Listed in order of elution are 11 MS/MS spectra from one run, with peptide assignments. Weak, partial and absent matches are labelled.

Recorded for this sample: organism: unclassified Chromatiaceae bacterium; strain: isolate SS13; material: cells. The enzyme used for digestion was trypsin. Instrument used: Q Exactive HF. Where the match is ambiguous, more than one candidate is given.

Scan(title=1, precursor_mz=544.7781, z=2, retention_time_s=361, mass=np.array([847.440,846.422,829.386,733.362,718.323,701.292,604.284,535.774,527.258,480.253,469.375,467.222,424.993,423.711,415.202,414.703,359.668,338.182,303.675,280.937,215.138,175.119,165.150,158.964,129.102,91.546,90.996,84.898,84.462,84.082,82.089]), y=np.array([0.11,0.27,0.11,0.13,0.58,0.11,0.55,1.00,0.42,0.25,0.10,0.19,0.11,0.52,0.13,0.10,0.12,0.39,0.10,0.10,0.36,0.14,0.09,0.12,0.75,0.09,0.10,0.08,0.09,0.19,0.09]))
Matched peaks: y1 +R = 175.119 | y2 +Y = 338.182 | y3 +E = 467.222 | y4 +H = 604.284 | y5 +N = 718.323 | y5++ = 359.668 | y6 +K = 846.422 | y6++ = 423.711 | y7++ +I = 480.253 | y5-NH3 = 701.292 | y6-NH3 = 829.386 | y6-H2O++ = 414.703 | y6-NH3++ = 415.202 | b6-H2O = 733.362 | a2 = 215.138 | p-H2O++ = 535.774 | K-NH3 immonium = 84.082
Proposed sequence: EIKNHEYR
Probability: 99%
Calculated mass: 1087.5411 Da
Error: +0.5 ppm

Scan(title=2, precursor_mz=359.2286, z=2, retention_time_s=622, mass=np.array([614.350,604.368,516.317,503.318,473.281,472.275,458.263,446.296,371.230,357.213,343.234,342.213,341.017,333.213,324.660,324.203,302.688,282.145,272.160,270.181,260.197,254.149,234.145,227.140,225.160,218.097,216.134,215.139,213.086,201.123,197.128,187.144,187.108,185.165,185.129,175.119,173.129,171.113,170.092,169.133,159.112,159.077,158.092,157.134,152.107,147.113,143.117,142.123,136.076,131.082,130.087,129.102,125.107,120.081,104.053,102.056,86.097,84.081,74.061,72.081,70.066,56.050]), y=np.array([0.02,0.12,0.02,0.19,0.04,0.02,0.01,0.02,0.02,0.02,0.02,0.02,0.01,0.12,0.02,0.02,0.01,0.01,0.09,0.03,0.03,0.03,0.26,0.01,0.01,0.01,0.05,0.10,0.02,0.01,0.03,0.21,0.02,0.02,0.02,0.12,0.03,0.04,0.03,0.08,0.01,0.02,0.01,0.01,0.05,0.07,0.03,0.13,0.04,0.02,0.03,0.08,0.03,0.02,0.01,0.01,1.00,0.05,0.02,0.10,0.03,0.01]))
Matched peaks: y1 +K = 147.113 | y2 +S = 234.145 | y3 +V = 333.213 | y4 +L = 446.296 | y5 +G = 503.318 | y6 +T = 604.368 | y6++ = 302.688 | b2 +LT = 215.139 | b3 +G = 272.160 | y1-H2O = 129.102 | y1-NH3 = 130.087 | y2-H2O = 216.134 | b2-H2O = 197.128 | b3-H2O = 254.149 | a2 = 187.144 | internal TG-CO = 131.082 | internal GL-CO = 143.117 | internal TG = 159.077 | internal VS-CO = 159.112 | internal GL = 171.113 | internal VS = 187.108 | internal GLV = 270.181 | internal GLVS = 357.213 | internal TGLV = 371.230 | V immonium = 72.081 | T immonium = 74.061 | K-NH3 immonium = 84.081 | L/I immonium = 86.097
Proposed sequence: LTGLVSK
Probability: 95%
Calculated mass: 716.4432 Da
Error: -0.8 ppm

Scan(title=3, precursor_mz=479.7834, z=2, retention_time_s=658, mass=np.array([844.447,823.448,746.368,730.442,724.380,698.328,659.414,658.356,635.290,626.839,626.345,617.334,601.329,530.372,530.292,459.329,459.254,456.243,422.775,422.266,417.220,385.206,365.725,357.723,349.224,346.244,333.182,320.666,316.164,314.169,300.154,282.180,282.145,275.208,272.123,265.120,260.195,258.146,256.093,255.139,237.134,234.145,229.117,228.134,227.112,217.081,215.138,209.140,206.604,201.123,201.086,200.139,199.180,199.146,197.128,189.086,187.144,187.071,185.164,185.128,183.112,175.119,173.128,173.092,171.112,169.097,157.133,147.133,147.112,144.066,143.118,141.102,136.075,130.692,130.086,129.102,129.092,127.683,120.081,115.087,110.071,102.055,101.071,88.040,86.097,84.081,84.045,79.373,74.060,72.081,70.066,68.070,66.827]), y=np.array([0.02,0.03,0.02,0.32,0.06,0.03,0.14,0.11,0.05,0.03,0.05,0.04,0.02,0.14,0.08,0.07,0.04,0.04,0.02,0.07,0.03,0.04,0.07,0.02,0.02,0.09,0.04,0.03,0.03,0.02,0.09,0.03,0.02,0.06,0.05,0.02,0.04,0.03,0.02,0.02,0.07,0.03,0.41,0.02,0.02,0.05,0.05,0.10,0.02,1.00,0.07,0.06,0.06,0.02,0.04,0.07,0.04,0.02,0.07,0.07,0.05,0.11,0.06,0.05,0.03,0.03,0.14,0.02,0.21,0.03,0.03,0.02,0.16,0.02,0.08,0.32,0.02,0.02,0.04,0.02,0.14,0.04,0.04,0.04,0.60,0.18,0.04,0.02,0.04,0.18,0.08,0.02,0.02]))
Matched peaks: y1 +K = 147.112 | y2 +K = 275.208 | y3 +A = 346.244 | y4 +I = 459.329 | y5 +A = 530.372 | y6 +E = 659.414 | y7 +A = 730.442 | y7++ = 365.725 | y8++ +L = 422.266 | b2 +DL = 229.117 | b3 +A = 300.154 | y1-H2O = 129.102 | y1-NH3 = 130.086 | b3-H2O = 282.145 | a1 = 88.040 | a2 = 201.123 | internal LA-CO = 157.133 | internal AE-CO = 173.092 | internal LA = 185.128 | internal AK = 200.139 | internal AE = 201.086 | internal AEA = 272.123 | internal LAE = 314.169 | internal LAEA = 385.206 | E-H2O immonium = 84.045 | K-NH3 immonium = 84.081 | L/I immonium = 86.097 | E immonium = 102.055
Proposed sequence: DLAEAIAKK
Probability: 98%
Calculated mass: 957.5495 Da
Error: +2.9 ppm

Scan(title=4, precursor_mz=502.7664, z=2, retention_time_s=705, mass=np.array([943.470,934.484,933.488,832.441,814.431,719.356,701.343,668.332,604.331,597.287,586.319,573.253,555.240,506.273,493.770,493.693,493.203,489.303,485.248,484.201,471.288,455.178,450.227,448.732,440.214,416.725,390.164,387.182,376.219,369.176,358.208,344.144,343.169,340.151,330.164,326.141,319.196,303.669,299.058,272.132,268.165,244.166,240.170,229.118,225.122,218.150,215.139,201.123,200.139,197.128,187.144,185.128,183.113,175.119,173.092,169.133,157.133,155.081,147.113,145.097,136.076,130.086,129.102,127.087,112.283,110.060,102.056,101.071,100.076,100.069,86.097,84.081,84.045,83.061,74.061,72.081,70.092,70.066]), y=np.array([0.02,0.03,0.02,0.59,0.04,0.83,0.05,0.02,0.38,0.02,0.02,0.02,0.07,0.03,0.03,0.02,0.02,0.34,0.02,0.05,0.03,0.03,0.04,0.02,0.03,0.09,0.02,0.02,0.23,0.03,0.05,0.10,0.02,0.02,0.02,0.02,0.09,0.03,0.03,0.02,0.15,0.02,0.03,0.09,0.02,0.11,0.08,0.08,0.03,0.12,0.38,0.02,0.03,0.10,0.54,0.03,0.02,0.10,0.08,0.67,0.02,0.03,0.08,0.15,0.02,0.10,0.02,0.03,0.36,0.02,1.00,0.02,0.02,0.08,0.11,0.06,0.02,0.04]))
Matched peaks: y1 +K = 147.113 | y2 +A = 218.150 | y3 +T = 319.196 | y4 +G = 376.219 | y5 +L = 489.303 | y6 +D = 604.331 | y8 +VE = 832.441 | y8++ = 416.725 | y9 +T = 933.488 | b2 +AT = 173.092 | y1-H2O = 129.102 | y1-NH3 = 130.086 | y2-H2O = 200.139 | y2-NH3 = 201.123 | y4-H2O = 358.208 | y5-H2O = 471.288 | y6-H2O = 586.319 | y8-H2O = 814.431 | b2-H2O = 155.081 | a2 = 145.097 | a3 = 244.166 | internal VE = 229.118 | internal TVE = 330.164 | internal VED = 344.144 | V immonium = 72.081 | T immonium = 74.061 | E-H2O immonium = 84.045 | K-NH3 immonium = 84.081 | L/I immonium = 86.097 | E immonium = 102.056
Proposed sequence: ATVEDLGTAK
Probability: 99%
Calculated mass: 1003.5186 Da
Error: -0.3 ppm

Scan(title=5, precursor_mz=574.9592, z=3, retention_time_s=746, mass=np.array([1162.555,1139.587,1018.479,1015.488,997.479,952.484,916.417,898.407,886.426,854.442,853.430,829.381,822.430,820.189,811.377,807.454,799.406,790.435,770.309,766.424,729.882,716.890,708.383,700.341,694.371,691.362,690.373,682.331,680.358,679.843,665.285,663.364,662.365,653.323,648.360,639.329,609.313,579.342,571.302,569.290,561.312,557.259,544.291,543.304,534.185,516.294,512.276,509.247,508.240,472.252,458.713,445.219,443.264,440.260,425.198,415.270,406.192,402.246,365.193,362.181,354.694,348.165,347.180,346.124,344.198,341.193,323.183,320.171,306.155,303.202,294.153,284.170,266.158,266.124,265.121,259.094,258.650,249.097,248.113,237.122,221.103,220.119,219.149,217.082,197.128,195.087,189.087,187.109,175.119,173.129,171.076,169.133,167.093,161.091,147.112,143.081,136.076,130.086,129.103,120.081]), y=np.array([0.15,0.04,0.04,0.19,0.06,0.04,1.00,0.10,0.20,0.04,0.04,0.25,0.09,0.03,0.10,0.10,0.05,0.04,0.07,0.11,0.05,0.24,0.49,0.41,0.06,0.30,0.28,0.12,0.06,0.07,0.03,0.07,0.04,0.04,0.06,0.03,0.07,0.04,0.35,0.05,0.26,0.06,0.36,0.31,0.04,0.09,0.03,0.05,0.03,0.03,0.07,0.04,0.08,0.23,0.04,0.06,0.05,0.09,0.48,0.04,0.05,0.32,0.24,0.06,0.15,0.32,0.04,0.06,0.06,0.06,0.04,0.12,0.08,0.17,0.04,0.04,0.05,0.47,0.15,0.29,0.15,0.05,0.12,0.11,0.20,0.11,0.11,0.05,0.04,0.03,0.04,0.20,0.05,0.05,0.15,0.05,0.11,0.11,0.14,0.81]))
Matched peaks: y1 +K = 147.112 | y2 +H = 284.170 | y3 +G = 341.193 | y4 +V = 440.260 | y5 +M = 571.302 | y6 +E = 700.341 | y7 +E = 829.381 | y8 +S = 916.417 | y8++ = 458.713 | y9 +V = 1015.488 | y9++ = 508.240 | y10 +F = 1162.555 | y12++ +PV = 679.843 | b2 +QH = 266.124 | b3 +V = 365.193 | b5 +PV = 561.312 | b6 +F = 708.383 | b6++ = 354.694 | b7 +V = 807.454 | y1-H2O = 129.103 | y1-NH3 = 130.086 | y3-H2O = 323.183 | y6-H2O = 682.331 | y7-H2O = 811.377 | y7-H2O++ = 406.192 | y8-H2O = 898.407 | y9-H2O = 997.479 | b2-H2O = 248.113 | b2-NH3 = 249.097 | b3-H2O = 347.180 | b3-NH3 = 348.165 | b4-NH3 = 445.219 | b5-H2O = 543.304 | b5-NH3 = 544.291 | b6-H2O = 690.373 | b6-NH3 = 691.362 | p-NH3+++ = 569.290 | internal GH-CO = 167.093 | internal VP-CO = 169.133 | internal VS = 187.109 | internal SE-CO = 189.087 | internal GH = 195.087 | internal VP = 197.128 | internal SE = 217.082 | internal EE = 259.094 | internal VGH = 294.153 | internal PVF = 344.198 | internal SEE = 346.124 | internal MVGH = 425.198 | internal VPVF = 443.264 | F immonium = 120.081
Proposed sequence: QHVPVFVSEEMVGHK
Probability: 99%
Calculated mass: 1721.8559 Da
Error: -0.1 ppm

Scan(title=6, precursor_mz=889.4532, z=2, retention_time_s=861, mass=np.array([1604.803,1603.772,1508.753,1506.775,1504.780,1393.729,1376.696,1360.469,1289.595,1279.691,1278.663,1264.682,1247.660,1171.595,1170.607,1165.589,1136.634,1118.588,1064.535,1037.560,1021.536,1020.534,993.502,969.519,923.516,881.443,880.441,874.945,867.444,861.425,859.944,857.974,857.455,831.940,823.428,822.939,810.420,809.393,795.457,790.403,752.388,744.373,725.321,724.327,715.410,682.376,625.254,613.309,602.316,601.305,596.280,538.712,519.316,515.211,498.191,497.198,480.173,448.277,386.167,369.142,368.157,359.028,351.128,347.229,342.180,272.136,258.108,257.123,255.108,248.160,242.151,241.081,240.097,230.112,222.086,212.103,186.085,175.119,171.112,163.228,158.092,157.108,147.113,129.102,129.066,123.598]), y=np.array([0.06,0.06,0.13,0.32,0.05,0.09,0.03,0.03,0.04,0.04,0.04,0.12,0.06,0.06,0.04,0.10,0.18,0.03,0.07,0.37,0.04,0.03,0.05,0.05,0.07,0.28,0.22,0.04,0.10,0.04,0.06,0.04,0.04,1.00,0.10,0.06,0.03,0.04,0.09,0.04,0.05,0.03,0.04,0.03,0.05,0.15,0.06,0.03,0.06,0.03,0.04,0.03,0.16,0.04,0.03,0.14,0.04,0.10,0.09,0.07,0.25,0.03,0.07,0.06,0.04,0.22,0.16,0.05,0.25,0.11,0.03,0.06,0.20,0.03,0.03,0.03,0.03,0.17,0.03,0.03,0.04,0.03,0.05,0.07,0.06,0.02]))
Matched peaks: none made
Proposed sequence: unassigned

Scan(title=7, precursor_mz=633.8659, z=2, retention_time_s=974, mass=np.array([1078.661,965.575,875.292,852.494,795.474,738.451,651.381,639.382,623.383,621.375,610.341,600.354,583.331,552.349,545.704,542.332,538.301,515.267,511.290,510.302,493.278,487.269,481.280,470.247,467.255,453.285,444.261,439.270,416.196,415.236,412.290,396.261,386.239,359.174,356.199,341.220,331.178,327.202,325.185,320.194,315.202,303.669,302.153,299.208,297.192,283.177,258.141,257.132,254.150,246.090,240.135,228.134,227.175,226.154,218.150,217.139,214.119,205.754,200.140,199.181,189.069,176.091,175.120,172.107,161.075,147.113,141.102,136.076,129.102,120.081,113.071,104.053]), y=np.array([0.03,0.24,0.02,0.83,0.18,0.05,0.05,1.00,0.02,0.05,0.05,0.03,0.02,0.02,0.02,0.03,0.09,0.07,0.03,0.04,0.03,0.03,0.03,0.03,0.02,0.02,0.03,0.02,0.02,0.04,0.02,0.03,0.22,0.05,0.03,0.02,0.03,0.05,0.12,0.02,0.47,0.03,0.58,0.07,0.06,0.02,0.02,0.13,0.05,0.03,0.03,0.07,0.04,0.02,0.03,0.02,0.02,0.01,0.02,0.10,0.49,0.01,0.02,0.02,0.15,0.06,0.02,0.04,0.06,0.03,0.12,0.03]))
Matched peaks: y1 +K = 147.113 | y2 +A = 218.150 | y3 +P = 315.202 | y4 +A = 386.239 | y6 +GV = 542.332 | y7 +P = 639.382 | y7++ = 320.194 | y8 +V = 738.451 | y9 +G = 795.474 | y10 +G = 852.494 | y11 +L = 965.575 | y12 +L = 1078.661 | b2 +GM = 189.069 | b3 +L = 302.153 | b4 +L = 415.236 | y1-H2O = 129.102 | y2-H2O = 200.140 | y3-H2O = 297.192 | b7-H2O = 610.341 | a2 = 161.075 | internal LL-CO = 199.181 | internal GGV = 214.119 | internal LL = 227.175 | internal LGG = 228.134 | internal APA = 240.135 | internal GVP = 254.150 | internal PGVA = 325.185 | internal LGGV = 327.202 | internal LLGG = 341.220 | internal PGVAPA = 493.278 | M immonium = 104.053
Proposed sequence: GMLLGGVPGVAPAK
Probability: 99%
Calculated mass: 1265.7166 Da
Error: +0.5 ppm

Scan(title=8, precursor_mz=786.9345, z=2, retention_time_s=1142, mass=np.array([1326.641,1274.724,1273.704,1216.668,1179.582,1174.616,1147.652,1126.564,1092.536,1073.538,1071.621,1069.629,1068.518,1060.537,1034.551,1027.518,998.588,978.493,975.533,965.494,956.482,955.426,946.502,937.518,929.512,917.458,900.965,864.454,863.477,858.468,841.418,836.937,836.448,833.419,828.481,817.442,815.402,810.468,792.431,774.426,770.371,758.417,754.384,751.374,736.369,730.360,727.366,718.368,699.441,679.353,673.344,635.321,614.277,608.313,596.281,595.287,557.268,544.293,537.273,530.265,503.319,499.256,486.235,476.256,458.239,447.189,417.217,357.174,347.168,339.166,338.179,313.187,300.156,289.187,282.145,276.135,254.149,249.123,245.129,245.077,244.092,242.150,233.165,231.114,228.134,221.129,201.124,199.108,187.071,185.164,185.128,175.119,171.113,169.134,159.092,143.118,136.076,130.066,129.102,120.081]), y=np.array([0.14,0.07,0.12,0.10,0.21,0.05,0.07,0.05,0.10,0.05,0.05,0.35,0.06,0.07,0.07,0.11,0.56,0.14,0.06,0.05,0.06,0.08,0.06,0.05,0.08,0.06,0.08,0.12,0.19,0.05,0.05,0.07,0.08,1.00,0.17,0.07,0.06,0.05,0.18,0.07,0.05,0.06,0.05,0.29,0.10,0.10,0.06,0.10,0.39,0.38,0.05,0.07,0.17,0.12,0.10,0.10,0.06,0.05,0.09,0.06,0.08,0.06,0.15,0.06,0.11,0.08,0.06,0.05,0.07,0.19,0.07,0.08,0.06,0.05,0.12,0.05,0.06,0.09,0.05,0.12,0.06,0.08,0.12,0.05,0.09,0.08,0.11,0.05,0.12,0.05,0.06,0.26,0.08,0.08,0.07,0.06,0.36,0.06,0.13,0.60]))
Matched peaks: y3 +AAK = 289.187 | y5 +TL = 503.319 | y7 +PV = 699.441 | y8 +E = 828.481 | y10 +GL = 998.588 | y11 +A = 1069.629 | y13 +GF = 1273.704 | b2 +EG = 187.071 | b3 +L = 300.156 | b4 +G = 357.174 | y1-H2O = 129.102 | y2-NH3 = 201.124 | y8-H2O = 810.468 | b3-H2O = 282.145 | b4-H2O = 339.166 | b5-H2O = 486.235 | b6-H2O = 557.268 | internal GLG = 228.134 | internal AGL = 242.150 | internal GFA = 276.135 | F immonium = 120.081
Proposed sequence: EGLGFAGLEPVTLAAK
Probability: 99%
Calculated mass: 1571.8559 Da
Error: -0.9 ppm

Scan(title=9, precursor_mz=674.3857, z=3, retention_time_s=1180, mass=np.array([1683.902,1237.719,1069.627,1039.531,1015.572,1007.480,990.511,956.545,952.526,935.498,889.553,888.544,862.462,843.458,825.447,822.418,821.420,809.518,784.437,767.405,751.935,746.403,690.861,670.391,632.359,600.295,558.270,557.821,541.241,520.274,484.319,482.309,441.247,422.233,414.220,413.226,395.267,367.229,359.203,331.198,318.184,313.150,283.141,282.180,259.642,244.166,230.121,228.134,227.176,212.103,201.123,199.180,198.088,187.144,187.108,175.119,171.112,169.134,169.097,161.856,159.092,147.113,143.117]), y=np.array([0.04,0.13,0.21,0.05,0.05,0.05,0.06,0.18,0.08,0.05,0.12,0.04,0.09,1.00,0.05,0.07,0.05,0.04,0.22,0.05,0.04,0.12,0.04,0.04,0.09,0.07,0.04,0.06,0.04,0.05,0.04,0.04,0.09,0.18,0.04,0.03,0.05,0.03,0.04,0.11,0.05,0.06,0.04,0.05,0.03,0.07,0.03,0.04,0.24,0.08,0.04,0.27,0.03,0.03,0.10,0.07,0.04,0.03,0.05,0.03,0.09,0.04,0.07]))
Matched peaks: none made
Proposed sequence: no reliable match

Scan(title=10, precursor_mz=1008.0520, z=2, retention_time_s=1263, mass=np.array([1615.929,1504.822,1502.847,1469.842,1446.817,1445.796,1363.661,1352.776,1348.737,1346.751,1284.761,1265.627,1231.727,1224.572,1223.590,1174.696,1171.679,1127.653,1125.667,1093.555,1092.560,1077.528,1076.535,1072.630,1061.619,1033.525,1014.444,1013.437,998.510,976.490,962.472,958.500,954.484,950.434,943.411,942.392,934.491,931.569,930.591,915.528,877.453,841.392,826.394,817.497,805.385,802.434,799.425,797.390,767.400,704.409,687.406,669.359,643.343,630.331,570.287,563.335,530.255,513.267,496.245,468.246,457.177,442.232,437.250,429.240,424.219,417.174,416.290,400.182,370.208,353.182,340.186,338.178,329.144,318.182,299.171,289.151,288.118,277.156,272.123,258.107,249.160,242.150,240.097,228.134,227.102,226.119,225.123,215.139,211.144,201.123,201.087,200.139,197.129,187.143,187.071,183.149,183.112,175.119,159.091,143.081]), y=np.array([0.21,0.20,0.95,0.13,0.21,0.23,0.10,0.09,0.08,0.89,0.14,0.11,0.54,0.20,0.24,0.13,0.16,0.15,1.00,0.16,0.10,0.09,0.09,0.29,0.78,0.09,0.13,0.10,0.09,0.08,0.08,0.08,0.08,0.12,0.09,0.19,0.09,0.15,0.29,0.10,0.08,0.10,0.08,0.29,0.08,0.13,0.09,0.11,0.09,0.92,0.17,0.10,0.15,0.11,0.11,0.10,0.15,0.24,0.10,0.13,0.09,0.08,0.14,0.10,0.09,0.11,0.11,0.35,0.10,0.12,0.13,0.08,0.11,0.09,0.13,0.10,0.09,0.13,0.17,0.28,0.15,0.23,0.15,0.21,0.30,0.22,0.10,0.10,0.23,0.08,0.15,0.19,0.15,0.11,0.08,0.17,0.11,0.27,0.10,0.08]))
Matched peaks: y1 +R = 175.119 | y2 +Y = 338.178 | y3 +V = 437.250 | y6 +PAV = 704.409 | y7 +L = 817.497 | y8 +L = 930.591 | y9 +M = 1061.619 | y10 +I = 1174.696 | y11 +G = 1231.727 | y12 +D = 1346.751 | y13 +V = 1445.796 | y14 +G = 1502.847 | y15 +I = 1615.929 | b2 +AA = 143.081 | b3 +E = 272.123 | b4 +Q = 400.182 | b5 +I = 513.267 | b6 +G = 570.287 | b7 +V = 669.359 | b9 +DG = 841.392 | b10 +I = 954.484 | b5-NH3 = 496.245 | internal QIG = 299.171 | internal AEQ = 329.144 | internal AEQI = 442.232
Proposed sequence: AAEQIGVDGIMLLPAVVYR
Probability: 99%
Calculated mass: 2014.0921 Da
Error: -1.3 ppm

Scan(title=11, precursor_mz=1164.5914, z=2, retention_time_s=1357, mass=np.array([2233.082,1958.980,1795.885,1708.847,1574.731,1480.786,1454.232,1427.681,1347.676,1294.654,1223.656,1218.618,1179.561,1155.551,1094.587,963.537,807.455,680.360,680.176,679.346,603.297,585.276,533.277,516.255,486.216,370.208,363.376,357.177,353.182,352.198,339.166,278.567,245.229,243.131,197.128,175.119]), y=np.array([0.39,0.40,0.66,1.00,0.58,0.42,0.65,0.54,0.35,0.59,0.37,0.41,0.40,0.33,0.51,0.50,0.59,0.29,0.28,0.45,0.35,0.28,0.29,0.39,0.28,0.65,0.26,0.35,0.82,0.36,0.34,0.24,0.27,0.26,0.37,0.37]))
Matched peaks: y7 = 807.455 | y9 +GV = 963.537 | y10 +M = 1094.587 | y11 +E = 1223.656 | y12 +A = 1294.654 | y14 +SV = 1480.786 | y16 +PM = 1708.847 | y17 +S = 1795.885 | y18 +Y = 1958.980 | b3 +QLQ = 370.208 | b4 +Y = 533.277 | b3-H2O = 352.198 | b3-NH3 = 353.182 | b4-NH3 = 516.255 | internal IE = 243.131
Proposed sequence: QLQYSPMSVAEMGVSIFAIEK
Probability: 90%
Calculated mass: 2327.1541 Da
Error: +6.1 ppm